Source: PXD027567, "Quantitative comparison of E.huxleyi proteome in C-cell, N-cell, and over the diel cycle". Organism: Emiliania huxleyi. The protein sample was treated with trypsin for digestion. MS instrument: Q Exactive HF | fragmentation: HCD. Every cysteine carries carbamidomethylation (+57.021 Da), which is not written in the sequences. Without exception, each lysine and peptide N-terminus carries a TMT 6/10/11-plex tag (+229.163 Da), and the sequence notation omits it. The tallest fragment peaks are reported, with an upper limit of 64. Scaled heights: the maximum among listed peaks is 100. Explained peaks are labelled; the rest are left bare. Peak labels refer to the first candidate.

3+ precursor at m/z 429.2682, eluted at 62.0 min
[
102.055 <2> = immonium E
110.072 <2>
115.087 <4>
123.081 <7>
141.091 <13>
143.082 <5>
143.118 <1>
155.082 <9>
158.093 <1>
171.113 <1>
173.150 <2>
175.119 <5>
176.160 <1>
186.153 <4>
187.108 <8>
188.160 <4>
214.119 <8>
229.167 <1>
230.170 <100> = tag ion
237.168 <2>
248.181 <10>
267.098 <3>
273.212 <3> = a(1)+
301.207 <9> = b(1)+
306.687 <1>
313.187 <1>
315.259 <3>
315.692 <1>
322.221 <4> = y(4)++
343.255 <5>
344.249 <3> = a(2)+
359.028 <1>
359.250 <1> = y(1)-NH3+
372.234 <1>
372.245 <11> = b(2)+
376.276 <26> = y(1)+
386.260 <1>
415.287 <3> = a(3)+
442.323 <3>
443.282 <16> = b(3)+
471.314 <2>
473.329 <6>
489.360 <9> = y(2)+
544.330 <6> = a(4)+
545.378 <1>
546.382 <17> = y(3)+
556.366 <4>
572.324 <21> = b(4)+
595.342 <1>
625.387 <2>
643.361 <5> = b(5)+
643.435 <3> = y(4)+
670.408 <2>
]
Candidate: AAAEAPGLK
Confidence: secure
Formula: C52[13C]8H102N12[15N]2O16
Precursor error: +1.6 ppm